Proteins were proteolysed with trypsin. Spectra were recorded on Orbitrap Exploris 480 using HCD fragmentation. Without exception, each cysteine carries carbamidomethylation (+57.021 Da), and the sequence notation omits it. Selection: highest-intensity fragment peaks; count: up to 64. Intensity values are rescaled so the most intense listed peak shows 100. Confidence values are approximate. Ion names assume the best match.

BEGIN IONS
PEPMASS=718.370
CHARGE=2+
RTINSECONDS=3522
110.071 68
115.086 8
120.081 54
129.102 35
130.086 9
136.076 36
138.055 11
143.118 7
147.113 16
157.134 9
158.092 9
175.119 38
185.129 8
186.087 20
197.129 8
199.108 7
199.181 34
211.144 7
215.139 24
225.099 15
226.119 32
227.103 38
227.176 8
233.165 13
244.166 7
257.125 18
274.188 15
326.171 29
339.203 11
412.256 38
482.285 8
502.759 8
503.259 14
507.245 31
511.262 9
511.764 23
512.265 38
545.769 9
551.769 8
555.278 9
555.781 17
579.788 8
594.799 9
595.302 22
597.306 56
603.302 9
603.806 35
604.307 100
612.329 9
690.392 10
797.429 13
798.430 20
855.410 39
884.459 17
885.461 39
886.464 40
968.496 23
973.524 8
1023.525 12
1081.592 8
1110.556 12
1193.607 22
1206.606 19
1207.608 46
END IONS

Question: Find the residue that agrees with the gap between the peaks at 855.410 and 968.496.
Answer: The distance between the peaks is 113.086, which fits the residue mass of leucine or isoleucine (L/I), 113.084.

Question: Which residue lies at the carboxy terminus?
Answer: Arginine, written R.

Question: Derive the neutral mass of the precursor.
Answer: 1434.725 Da, i.e. (m/z − 1.00728) × 2.

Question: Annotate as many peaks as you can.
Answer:
| m/z | ion |
|---|---|
| 175.12 | y1 +R |
| 274.19 | y2 +V |
| 855.41 | y6 |
| 968.50 | y7 +I |
| 1193.61 | y9 +PQ |
| 597.31 | y9^2 |
| 158.09 | y1-17 |
| 886.46 | b7-18 |
| 215.14 | a2 |
| 339.20 | internal-LPQ |
| 110.07 | immonium H |

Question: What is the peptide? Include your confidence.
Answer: ELPQIHWEEVR [0.99]

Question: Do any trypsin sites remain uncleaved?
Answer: Missed sites: 0.

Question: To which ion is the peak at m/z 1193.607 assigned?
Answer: Peak at m/z 1193.607, assigned y9: the last 9 residues (PQIHWEEVR), charge 1+.

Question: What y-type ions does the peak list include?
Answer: y1, y2, y6, y7 and y9.